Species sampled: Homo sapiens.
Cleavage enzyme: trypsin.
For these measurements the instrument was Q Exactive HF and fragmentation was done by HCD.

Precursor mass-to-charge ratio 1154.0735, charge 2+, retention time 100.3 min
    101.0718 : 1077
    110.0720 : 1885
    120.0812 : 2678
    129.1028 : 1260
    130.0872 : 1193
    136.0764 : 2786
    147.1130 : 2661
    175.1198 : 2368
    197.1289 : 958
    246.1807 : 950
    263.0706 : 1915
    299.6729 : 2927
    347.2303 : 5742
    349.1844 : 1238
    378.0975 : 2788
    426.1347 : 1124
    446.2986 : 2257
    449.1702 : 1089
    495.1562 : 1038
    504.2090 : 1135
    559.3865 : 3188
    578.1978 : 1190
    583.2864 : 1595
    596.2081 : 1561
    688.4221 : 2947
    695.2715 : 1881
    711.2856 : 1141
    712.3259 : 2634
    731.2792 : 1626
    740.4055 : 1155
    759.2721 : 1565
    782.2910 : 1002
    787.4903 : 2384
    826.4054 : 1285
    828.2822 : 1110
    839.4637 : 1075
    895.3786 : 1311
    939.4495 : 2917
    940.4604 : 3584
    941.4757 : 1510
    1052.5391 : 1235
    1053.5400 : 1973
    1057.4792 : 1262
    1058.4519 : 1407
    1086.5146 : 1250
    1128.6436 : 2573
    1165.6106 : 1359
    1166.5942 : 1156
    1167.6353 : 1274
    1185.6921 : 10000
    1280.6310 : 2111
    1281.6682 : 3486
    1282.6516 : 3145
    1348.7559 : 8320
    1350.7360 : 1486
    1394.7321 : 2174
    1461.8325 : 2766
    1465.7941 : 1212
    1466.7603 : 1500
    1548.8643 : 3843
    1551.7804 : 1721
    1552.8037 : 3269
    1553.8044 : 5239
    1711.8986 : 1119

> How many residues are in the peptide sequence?
21 residues in total.

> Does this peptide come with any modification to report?
Yes. Mods: oxidation on M5.

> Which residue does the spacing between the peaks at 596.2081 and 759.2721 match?
The gap is 163.0640, which matches tyrosine (Y), residue mass 163.0633.

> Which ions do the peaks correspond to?
147.1130 y1, 246.1807 y2, 347.2303 y3, 446.2986 y4, 559.3865 y5, 688.4221 y6, 787.4903 y7, 1128.6436 y11, 1185.6921 y12, 1348.7559 y13, 1461.8325 y14, 1548.8643 y15, 1711.8986 y16, 449.1702 b4, 596.2081 b5, 759.2721 b6, 129.1028 y1-H2O, 130.0872 y1-NH3, 578.1978 b5-H2O, 695.2715 b6-CH4SO, 828.2822 b7-H2O, 895.3786 b8-CH4SO, 1058.4519 b9-CH4SO, 263.0706 int DM(ox), 378.0975 int DDM(ox), 426.1347 int DM(ox)Y, 120.0812 imm F, 136.0764 imm Y

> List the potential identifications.
FADDM(ox)YSLYGGNAVVELVTVK
Probability correct: 0.99
Further peaks fit a co-eluting peptide: SSM(ox)GM(ox)DISAIDLINIESFSSR [z=2] - 175.1198 y1, 349.1844 y3, 583.2864 y5, 712.3259 y6, 939.4495 y8, 1052.5391 y9